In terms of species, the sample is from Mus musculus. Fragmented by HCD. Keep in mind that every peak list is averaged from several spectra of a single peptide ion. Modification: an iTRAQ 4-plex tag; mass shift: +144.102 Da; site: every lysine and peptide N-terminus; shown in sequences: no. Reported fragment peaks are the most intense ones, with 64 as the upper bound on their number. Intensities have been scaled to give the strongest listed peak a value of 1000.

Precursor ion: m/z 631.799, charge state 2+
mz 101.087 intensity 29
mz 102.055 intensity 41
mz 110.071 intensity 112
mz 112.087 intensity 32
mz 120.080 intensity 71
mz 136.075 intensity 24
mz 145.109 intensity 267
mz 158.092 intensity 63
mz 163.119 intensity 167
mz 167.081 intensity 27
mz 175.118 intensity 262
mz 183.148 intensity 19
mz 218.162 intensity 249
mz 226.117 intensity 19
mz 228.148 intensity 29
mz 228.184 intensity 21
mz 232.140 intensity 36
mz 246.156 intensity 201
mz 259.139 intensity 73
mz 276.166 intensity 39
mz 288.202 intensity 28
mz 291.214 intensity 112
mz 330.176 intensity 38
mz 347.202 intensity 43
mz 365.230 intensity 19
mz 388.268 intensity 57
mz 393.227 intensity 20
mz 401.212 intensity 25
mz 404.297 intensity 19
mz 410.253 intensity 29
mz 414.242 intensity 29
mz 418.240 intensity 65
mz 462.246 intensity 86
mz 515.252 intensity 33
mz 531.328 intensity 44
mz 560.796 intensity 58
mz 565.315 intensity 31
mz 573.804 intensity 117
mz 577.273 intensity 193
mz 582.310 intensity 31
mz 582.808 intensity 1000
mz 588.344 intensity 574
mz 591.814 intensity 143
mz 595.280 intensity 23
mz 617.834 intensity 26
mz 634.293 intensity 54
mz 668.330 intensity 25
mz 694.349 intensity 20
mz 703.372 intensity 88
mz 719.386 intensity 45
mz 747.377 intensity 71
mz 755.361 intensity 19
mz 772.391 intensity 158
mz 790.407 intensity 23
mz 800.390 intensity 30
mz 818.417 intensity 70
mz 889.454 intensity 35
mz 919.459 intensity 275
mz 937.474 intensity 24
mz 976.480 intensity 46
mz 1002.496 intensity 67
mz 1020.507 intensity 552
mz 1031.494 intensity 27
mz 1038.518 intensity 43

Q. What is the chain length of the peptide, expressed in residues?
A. 10 residues long.

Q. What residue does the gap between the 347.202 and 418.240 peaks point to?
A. Gap 71.038: alanine (A), residue mass 71.037.

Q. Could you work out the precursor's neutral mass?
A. 1261.583 Da, calculated as (m/z − 1.00728) × 2.

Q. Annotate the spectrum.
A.
112.087  imm R-NH3
120.080  imm F
145.109  tag ion
158.092  y1-NH3
175.118  y1
218.162  a1
246.156  b1
259.139  y2-NH3
276.166  y2
330.176  y3-NH3
347.202  y3
365.230  a2
393.227  b2
401.212  y4-NH3
418.240  y4
462.246  b3-H3PO4
531.328  y5
577.273  b4-H3PO4
582.808  p-H3PO4++
588.344  y6
634.293  b5-H3PO4
703.372  y7
747.377  b6-H3PO4
772.391  y8-H3PO4
818.417  b7-H3PO4
889.454  b8-H3PO4
919.459  y9-H3PO4

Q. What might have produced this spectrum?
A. TFS(+79.97)DGLAATR
ID confidence: almost certain
Alternative assignments: none close